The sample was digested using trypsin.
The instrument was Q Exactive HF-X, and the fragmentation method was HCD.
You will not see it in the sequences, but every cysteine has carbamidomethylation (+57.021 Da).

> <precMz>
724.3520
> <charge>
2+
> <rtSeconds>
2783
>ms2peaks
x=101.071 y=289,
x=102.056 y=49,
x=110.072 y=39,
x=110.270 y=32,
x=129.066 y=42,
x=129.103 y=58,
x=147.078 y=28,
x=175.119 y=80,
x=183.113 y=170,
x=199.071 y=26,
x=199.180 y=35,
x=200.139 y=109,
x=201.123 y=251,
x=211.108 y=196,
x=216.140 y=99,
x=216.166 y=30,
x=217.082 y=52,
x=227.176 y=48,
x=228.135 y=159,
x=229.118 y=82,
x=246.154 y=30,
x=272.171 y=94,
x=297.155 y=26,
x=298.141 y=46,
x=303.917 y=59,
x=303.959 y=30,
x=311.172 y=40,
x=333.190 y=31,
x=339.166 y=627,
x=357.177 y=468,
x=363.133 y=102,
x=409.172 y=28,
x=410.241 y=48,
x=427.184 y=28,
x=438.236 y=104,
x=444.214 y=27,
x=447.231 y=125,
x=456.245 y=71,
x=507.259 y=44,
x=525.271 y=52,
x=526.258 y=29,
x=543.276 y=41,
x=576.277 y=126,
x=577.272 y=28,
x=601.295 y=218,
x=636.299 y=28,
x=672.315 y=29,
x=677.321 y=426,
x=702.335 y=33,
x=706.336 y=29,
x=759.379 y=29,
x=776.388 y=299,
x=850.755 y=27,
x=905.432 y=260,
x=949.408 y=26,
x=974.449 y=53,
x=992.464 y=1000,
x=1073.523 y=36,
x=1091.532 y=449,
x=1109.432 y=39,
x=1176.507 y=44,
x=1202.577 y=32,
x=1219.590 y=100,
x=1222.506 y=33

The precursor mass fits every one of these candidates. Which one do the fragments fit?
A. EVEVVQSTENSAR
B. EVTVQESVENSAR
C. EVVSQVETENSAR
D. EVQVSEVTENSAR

Option: D; peptide: EVQVSEVTENSAR.

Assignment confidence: 99%
Fragment annotation:
y1 175.119
y2 246.154
y3 333.190
y4 447.231
y5 576.277
y6 677.321
y6++ 339.166
y7 776.388
y8 905.432
y9 992.464
y10 1091.532
y11 1219.590
b2 229.118
b3 357.177
b4 456.245
b5 543.276
b6 672.315
y8-H2O++ 444.214
y9-H2O 974.449
y10-H2O 1073.523
y11-H2O++ 601.295
b2-H2O 211.108
b4-H2O 438.236
b5-H2O 525.271
a1 102.056
a2 201.123
internal SE-H2O 199.071
internal VQ-CO 200.139
internal SE 217.082
internal VQ 228.135
imm. Q 101.071